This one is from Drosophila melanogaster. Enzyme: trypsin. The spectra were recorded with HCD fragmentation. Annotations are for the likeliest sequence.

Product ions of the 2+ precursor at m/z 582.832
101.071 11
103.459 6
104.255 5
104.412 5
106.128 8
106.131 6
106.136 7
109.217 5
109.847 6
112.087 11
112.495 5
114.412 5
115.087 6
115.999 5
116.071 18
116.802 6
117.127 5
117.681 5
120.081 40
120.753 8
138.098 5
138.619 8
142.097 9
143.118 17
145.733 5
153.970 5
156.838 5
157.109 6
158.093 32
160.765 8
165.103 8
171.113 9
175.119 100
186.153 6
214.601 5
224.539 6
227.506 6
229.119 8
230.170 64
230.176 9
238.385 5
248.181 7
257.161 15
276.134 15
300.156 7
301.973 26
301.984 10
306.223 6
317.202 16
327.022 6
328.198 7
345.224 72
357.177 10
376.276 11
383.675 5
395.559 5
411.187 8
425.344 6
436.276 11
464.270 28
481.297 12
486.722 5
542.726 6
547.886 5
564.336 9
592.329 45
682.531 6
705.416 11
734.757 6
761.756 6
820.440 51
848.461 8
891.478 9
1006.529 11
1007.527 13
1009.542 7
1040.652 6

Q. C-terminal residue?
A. R = arginine.

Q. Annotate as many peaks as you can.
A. y1 +R 175.119, y3 +AV 345.224, y7 848.461, b1 +(tmt)-S 317.202, b2 +F 464.270, b3 +Q 592.329, b4 +L 705.416, b5 +D 820.440, b6 +A 891.478, y1-H2O 157.109, y1-NH3 158.093, y2-NH3 257.161, y3-NH3 328.198, a2 436.276, a3 564.336, internal AV-CO 143.118, internal AV 171.113, internal LD 229.119, internal FQ 276.134, internal LDA 300.156, internal QLD 357.177, immonium Q 101.071, immonium R-NH3 112.087, immonium F 120.081, intact tag 230.170

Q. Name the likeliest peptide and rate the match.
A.
1) (tmt)-SFQLDAVR, 0.99

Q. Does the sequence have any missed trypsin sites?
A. Missed sites: 0.

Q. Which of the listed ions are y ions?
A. y1, y3 and y7.

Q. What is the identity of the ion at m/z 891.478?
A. m/z: 891.478 | Ion: b6 | Description: the first 6 residues (SFQLDA), charge 1+